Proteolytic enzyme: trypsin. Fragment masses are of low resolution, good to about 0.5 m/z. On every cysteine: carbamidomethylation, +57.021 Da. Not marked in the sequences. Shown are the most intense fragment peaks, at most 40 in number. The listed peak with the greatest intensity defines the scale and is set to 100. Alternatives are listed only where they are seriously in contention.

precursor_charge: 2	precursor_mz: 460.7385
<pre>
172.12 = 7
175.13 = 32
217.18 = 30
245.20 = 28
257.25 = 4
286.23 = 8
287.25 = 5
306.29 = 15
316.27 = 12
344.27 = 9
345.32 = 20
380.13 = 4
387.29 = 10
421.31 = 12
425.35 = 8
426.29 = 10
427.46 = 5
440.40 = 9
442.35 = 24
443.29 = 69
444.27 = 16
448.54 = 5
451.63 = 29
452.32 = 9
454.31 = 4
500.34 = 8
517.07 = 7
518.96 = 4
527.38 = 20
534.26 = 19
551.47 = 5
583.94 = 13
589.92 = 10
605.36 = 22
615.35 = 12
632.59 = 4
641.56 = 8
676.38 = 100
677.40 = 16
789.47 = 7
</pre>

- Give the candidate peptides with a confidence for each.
  - MLAALDMR | 0.99

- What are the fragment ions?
  y6 at 676.38, y1 at 175.13, a2 at 217.18, p-H2O^2 at 451.63, b2 at 245.20, y5 at 605.36, y4 at 534.26, y6 M+1 at 677.40, y2 at 306.29, y3 at 421.31, b6 at 615.35, b3 at 316.27, b4 at 387.29, b5 at 500.34, y7 at 789.47

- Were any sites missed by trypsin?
  Missed cleavages: none.

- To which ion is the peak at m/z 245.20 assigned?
  The peak at m/z 245.20 is the ion b2, which here means the first 2 residues (ML), charge 1+.

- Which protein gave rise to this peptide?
  RNA helicase (CGI_10006413, K1PF96), residues 200 to 207 (shared; other genes: 1).

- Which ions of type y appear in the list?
  y1, y2, y3, y4, y5, y6 and y7.